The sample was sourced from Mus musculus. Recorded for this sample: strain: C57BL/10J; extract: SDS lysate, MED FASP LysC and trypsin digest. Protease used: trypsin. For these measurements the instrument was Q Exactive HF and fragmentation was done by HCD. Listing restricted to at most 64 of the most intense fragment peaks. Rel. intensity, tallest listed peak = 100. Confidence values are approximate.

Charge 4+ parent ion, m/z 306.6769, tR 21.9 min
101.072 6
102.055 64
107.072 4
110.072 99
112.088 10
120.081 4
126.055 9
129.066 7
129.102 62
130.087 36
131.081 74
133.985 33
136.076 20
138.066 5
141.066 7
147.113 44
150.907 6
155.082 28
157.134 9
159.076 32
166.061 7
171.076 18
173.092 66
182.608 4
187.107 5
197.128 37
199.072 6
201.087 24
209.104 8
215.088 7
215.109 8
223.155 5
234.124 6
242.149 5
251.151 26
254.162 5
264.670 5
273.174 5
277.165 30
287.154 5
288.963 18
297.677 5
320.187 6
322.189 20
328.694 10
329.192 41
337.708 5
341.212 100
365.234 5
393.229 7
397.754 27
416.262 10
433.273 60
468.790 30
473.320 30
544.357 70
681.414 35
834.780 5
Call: AESAALHAGLRK - very high, 99%
Mods: none
Formula: C52H90N18O16
Error: +0.2 ppm
Share of listed intensity explained: 71%
Backbone bonds with an ion: 8 of 11
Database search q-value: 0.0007
Source protein: Transforming acidic coiled-coil-containing protein 1 (Tacc1, Q6Y685)
Position in protein: 726-737
Fragment assignments:
341.212	y6(2+)
110.072	immonium H
131.081	int(SA-CO)
544.357	y5
173.092	a2
102.055	immonium E
129.102	y1-H2O
433.273	y8(2+)
147.113	y1
130.087	y1-NH3
681.414	y6
159.076	int(SA)
468.790	y9(2+)
473.320	y4
397.754	y7(2+)
251.151	int(LH)
201.087	b2
322.189	int(ALH)
112.088	immonium R-NH3
209.104	int(HA)
141.066	int(SA-H2O)
129.066	int(AG)
101.072	int(AG-CO)
242.149	int(AGL)
223.155	int(LH-CO)